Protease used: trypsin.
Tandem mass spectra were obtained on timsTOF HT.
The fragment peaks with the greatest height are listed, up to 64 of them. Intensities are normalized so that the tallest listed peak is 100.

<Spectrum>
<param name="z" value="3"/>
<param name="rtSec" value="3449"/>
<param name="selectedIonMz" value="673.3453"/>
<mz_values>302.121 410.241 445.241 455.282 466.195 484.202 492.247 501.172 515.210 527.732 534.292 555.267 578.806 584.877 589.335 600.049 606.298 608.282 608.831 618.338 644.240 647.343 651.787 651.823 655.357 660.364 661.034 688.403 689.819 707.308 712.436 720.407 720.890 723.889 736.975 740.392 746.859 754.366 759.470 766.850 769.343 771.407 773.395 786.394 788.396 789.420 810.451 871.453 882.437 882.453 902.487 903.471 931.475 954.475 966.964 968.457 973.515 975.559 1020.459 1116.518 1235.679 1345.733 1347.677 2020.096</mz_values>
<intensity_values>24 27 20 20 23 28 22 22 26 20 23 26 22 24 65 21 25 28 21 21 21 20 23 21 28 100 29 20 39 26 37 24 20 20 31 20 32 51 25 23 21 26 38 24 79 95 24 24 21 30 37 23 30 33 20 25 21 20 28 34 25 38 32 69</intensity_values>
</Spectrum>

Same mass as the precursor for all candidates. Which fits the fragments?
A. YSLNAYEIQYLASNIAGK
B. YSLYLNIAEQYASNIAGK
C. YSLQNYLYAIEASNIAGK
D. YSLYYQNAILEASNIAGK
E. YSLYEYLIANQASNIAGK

YSLQNYLYAIEASNIAGK (C).

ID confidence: 99%
Interpreted peaks:
589.335  y6+
660.364  y7+ +A
789.420  y8+ +E
902.487  y9+ +I
973.515  y10+ +A
492.247  b4+
606.298  b5+ +N
769.343  b6+ +Y
882.437  b7+ +L
1116.518  b9+ +YA
771.407  y8-H2O+